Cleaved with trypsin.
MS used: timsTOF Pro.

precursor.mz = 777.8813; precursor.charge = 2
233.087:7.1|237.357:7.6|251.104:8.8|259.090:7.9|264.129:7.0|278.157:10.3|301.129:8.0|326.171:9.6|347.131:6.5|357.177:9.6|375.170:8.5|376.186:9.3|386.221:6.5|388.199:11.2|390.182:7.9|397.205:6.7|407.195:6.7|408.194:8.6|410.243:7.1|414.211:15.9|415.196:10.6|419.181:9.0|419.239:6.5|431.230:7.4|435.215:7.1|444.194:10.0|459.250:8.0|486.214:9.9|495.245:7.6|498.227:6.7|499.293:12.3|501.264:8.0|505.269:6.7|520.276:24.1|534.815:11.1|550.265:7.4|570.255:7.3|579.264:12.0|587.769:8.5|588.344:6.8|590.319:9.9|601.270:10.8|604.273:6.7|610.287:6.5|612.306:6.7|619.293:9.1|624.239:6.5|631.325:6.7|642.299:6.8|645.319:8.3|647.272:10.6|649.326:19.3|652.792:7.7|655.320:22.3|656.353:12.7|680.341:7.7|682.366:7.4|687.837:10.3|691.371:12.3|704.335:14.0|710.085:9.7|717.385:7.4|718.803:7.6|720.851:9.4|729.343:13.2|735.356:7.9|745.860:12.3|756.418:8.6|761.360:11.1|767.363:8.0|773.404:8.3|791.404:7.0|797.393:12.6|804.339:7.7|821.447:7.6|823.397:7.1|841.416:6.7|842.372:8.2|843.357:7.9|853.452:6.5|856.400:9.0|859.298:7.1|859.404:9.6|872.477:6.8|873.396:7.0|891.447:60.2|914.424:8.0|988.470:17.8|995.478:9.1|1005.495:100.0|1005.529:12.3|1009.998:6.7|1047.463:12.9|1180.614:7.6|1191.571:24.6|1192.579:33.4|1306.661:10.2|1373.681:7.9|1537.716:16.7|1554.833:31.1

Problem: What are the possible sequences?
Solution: YSLWNIEEIEMK - 0.99

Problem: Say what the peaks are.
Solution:
y2 278.157
y3 407.195
y4 520.276
y5 649.326
y7 891.447
y8 1005.495
y9 1191.571
b2 251.104
b4 550.265
y8-NH3 988.470
y9-NH3++ 587.769
y11-H2O 1373.681
y11-NH3++ 687.837
b5-NH3 647.272
internal-NIE 357.177
internal-LWN 414.211
y9 isotope 1192.579

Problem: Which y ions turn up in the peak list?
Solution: y2, y3, y4, y5, y7, y8 and y9.

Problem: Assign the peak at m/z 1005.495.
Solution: That's y8 at m/z 1005.495, in other words the last 8 residues (NIEEIEMK), charge 1+.

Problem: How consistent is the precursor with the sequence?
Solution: Theory gives m/z 777.8791; the error is then +2.9 ppm.